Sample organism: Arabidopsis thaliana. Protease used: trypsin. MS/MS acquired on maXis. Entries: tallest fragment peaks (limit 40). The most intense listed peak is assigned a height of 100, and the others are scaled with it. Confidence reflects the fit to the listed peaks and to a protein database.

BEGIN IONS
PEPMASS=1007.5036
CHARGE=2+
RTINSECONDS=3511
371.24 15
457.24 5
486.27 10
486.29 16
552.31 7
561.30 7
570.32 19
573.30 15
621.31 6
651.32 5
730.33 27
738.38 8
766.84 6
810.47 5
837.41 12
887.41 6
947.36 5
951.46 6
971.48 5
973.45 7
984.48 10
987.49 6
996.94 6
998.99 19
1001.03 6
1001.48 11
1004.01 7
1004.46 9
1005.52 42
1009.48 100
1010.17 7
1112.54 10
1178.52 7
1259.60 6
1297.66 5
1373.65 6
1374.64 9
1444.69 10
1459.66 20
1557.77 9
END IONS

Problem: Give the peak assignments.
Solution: 371.24 (y3 +PVR); 486.27 (y4 +D); 573.30 (y5 +S); 837.41 (y7 +TY); 984.48 (y8 +F); 1112.54 (y9 +Q); 1259.60 (y10 +F); 1373.65 (y11 +N); 1444.69 (y12 +A); 1557.77 (y13 +L); 457.24 (b5); 570.32 (b6 +L); 552.31 (b6-H2O); 738.38 (b8-NH3); 998.99 (precursor-NH3(2+)); 1374.64 (y11 isotope)

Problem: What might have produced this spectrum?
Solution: {"GLSAQLANFQFTYSDPVR": 0.99}

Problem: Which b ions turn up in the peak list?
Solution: b5 and b6.

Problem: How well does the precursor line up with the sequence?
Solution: Compared with the calculated m/z (1007.5051), the error amounts to -1.5 ppm.

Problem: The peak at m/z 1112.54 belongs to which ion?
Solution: The peak at m/z 1112.54 comes from y9, that is, the last 9 residues (QFTYSDPVR), charge 1+.